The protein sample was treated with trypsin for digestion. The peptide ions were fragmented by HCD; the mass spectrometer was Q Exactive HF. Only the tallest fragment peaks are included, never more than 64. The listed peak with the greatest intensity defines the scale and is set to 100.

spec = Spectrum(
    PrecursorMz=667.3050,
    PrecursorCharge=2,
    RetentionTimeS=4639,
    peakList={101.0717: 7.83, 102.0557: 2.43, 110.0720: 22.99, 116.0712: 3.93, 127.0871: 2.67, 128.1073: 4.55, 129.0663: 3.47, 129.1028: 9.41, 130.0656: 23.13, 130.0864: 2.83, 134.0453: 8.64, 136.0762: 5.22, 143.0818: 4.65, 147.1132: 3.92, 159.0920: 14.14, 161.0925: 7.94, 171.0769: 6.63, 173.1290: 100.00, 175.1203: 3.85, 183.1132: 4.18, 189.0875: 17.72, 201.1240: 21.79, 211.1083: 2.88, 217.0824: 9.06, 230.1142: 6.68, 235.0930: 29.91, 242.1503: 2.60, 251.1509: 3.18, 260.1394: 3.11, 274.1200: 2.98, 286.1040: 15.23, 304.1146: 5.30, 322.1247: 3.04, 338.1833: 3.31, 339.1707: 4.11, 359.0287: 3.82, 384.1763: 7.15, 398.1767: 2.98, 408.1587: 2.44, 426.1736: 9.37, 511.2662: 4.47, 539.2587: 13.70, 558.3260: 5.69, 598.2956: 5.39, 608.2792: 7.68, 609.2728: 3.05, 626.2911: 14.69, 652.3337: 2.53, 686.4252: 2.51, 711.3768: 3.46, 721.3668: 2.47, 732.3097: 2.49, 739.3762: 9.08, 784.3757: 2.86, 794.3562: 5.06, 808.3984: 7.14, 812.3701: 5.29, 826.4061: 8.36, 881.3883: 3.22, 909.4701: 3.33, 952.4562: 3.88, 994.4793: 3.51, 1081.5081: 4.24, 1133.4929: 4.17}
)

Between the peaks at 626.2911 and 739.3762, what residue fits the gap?
Spacing 113.0851 -> leucine or isoleucine (L/I), residue mass 113.0841.

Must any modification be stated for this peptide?
No, nothing to report.

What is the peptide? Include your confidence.
SISNSHLSWSTD
ID confidence: 98%

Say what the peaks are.
110.0720 = immonium H; 134.0453 = y(1)+; 159.0920 = immonium W; 161.0925 = int. ST-CO; 171.0769 = int. ST-H2O; 173.1290 = a(2)+; 183.1132 = b(2)-H2O+; 189.0875 = int. ST; 201.1240 = b(2)+; 217.0824 = y(2)-H2O+; 235.0930 = y(2)+; 251.1509 = int. HL; 274.1200 = int. SW; 304.1146 = y(3)-H2O+; 322.1247 = y(3)+; 338.1833 = int. SHL; 426.1736 = int. SNSH; 598.2956 = a(6)+; 608.2792 = b(6)-H2O+; 626.2911 = b(6)+; 711.3768 = a(7)+; 721.3668 = b(7)-H2O+; 739.3762 = b(7)+; 808.3984 = b(8)-H2O+; 826.4061 = b(8)+; 994.4793 = b(9)-H2O+; 1081.5081 = b(10)-H2O+; 1133.4929 = y(10)+

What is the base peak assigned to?
m/z 173.1290 corresponds to a(2)+, i.e. the first 2 residues (SI), charge 1+, minus CO.